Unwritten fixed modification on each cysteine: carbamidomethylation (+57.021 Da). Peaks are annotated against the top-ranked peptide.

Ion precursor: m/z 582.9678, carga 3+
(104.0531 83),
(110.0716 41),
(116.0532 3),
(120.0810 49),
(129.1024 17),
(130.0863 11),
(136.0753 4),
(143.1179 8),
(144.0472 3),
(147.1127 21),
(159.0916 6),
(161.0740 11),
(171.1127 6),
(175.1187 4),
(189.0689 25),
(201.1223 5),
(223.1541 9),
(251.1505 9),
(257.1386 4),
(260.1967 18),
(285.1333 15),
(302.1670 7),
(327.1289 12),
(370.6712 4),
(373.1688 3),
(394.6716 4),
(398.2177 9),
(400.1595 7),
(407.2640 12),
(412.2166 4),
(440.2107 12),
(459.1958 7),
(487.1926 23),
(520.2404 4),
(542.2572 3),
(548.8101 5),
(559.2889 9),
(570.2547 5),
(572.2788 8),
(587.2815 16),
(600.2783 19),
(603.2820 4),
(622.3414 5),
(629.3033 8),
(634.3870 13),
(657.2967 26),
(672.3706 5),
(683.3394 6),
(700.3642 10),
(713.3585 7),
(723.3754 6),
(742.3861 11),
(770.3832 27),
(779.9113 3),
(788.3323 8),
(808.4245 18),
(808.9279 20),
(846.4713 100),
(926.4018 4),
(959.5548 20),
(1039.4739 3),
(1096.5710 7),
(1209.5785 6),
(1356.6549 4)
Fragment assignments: 147.1127 y(1) +K, 260.1967 y(2) +L, 407.2640 y(3) +F, 634.3870 y(5) +NL, 846.4713 y(7) +PD, 959.5548 y(8) +I, 548.8101 y(9)²⁺ +H, 622.3414 y(10)²⁺ +F, 723.3754 y(12)²⁺ +SD, 779.9113 y(13)²⁺ +L, 808.4245 y(14)²⁺ +G, 189.0689 b(2) +MG, 788.3323 b(7), 394.6716 b(7)²⁺, 129.1024 y(1)-H2O, 130.0863 y(1)-NH3, 161.0740 a(2), 143.1179 int. GL-CO, 171.1127 int. GL, 201.1223 int. LS, 223.1541 int. HI-CO, 251.1505 int. HI, 257.1386 int. FH-CO, 285.1333 int. FH, 327.1289 int. PDN, 373.1688 int. GLSD, 398.2177 int. FHI, 400.1595 int. DFH, 440.2107 int. IPDN, 487.1926 int. SDFH, 587.2815 int. PDNLF, 700.3642 int. PDNLFL, 104.0531 immonium M, 110.0716 immonium H, 120.0810 immonium F, 808.9279 y(14)²⁺ iso1
Sequence: MGLSDFHIPDNLFLK (prob. 0.99)
PTMs: none
Molecular formula: C81H123N19O22S
Calculated mass: 1745.8811 Da
Precursor error: +0.3 ppm
Share of listed intensity explained: 75%
Backbone bonds with an ion: 11 of 14
Taxon: Mus musculus

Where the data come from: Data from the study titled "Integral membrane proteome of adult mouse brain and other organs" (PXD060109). Sample source (organism): Mus musculus. Recorded for this sample: genotype: wild type; material: intestine; extract: integral membrane fraction (carbonate-extracted); time: adult. Proteolytic enzyme: trypsin.